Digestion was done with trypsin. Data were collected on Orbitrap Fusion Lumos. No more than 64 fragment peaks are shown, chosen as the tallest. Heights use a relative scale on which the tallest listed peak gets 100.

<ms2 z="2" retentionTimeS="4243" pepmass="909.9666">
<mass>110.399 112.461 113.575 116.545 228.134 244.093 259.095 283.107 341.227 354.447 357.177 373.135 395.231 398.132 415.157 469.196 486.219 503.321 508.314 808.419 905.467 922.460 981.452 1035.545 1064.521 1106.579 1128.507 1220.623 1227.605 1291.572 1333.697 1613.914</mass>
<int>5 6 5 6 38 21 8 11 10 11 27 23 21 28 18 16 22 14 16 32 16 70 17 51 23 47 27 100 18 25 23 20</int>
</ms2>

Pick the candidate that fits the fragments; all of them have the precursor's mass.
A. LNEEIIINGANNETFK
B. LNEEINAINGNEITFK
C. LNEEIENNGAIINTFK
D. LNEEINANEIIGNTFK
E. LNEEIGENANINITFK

Answer: B
Tally of matched b and y ions: 6 for A, 11 for B, 6 for C, 8 for D and 7 for E.

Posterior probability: 0.99
Annotation: b(2)+ at 228.134, internal-NE at 244.093, b(3)+ at 357.177, internal-NEE at 373.135, y(3)+ at 395.231, internal-NGNE at 415.157, b(4)-NH3+ at 469.196, b(4)+ at 486.219, y(4)+ at 508.314, y(7)+ at 808.419, y(8)+ at 922.460, y(9)+ at 1035.545, y(10)+ at 1106.579, y(11)+ at 1220.623, y(12)+ at 1333.697